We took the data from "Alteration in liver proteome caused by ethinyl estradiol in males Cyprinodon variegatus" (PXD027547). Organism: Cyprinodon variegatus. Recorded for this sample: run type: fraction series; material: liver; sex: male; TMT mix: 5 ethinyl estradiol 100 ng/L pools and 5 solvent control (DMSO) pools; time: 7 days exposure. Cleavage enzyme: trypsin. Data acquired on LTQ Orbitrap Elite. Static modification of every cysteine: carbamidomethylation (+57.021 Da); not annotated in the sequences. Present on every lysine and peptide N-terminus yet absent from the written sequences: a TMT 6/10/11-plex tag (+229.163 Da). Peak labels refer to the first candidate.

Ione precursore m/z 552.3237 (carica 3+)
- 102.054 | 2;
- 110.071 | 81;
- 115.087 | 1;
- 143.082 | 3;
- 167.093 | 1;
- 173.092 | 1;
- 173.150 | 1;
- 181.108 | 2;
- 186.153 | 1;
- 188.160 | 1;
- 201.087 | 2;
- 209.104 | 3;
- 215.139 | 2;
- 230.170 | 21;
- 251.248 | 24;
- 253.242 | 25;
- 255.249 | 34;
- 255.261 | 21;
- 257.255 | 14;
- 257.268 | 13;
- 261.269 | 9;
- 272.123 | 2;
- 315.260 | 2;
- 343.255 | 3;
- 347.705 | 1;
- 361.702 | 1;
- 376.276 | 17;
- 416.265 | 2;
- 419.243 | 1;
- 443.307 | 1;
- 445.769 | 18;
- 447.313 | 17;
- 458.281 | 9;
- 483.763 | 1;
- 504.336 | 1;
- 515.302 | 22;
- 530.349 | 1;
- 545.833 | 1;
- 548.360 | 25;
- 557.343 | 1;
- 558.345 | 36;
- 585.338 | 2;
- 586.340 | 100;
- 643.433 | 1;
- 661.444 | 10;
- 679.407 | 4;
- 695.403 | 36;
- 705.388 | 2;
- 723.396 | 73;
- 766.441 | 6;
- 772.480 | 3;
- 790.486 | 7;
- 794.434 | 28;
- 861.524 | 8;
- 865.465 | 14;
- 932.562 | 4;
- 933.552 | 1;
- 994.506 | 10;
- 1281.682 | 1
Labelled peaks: y(1) +K 376.276; y(2) +A 447.313; y(3) +T 548.360; y(4) +L 661.444; y(5) +E 790.486; y(6) +A 861.524; y(7) +A 932.562; b(1) +L 343.255; b(2) +D 458.281; b(3) +G 515.302; b(4) +A 586.340; b(5) +H 723.396; b(6) +A 794.434; b(7) +A 865.465; b(8) +E 994.506; y(3)-H2O 530.349; y(4)-H2O 643.433; y(5)-H2O 772.480; b(5)-H2O 705.388; a(1) 315.260; a(4) 558.345; a(5) 695.403; a(6) 766.441; internal AA-CO 115.087; internal AA 143.082; internal TA 173.092; internal AH-CO 181.108; internal AE 201.087; internal AH 209.104; internal LT 215.139; internal AAE 272.123; Imm-E 102.054; Imm-H 110.071; whole tag 230.170
Match: LDGAHAAELTAK
Confidence in the match: near certain, 99%
Theoretical neutral mass: 1653.9456 Da
Precursor error: +2.2 ppm
Matched intensity: 75%
Backbone bonds with an ion: 11 of 11
Species: Cyprinodon variegatus